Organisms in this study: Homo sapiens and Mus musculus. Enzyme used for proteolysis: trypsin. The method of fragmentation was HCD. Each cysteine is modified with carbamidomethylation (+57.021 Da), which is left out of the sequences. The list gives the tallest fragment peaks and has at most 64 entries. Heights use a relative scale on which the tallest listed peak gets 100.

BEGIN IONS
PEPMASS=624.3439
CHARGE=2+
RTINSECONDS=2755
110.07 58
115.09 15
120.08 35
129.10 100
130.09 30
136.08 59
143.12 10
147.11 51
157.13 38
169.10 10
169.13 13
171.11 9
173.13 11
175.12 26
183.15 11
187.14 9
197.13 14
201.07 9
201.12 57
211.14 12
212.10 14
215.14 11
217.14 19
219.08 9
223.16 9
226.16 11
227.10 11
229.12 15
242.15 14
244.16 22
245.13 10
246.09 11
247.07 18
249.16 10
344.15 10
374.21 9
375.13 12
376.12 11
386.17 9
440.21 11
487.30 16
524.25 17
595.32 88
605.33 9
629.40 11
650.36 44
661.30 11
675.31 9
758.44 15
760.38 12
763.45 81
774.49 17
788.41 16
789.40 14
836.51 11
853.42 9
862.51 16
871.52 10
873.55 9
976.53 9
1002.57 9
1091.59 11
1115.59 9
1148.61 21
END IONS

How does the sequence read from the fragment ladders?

Given a precursor m/z of 624.3439 and a charge of 2+, the neutral mass equals 1246.673 Da.

Stepping through the y ions from the C-terminus, beginning from water plus a proton (19.018):
y1 175.12: +156.10 = R
y3 374.21: +199.09 = a gap that fits A + Q (order open)
y4 487.30: +113.09 = L/I
y5 650.36: +163.06 = Y
y6 763.45: +113.09 = L/I
y7 862.51: +99.06 = V
y9 1091.59: +229.08 = a gap that fits D + N (order open)
y10 1148.61: +57.02 = G
Beyond the last y ion, up to the whole peptide (MH+): 99.07 = V

The steps fix VG[229.08 Da]VLYL[199.09 Da]R, where a mass stands for residues that they leave open. Leu and Ile weigh the same, so both are written L.

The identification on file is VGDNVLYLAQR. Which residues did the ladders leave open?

229.08 Da is DN, whose residues add up to 229.070.
199.09 Da is AQ, whose residues add up to 199.096.
Whole peptide: calculated 1246.667 Da, measured 1246.673.

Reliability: 90%
Fragment assignments: a2 at 129.10 | y6 at 763.45 | imm. Y at 136.08 | y5 at 650.36 | y1 at 175.12 | y10 at 1148.61 | y4 at 487.30 | y7 at 862.51 | y9 at 1091.59 | y3 at 374.21 | b4 at 386.17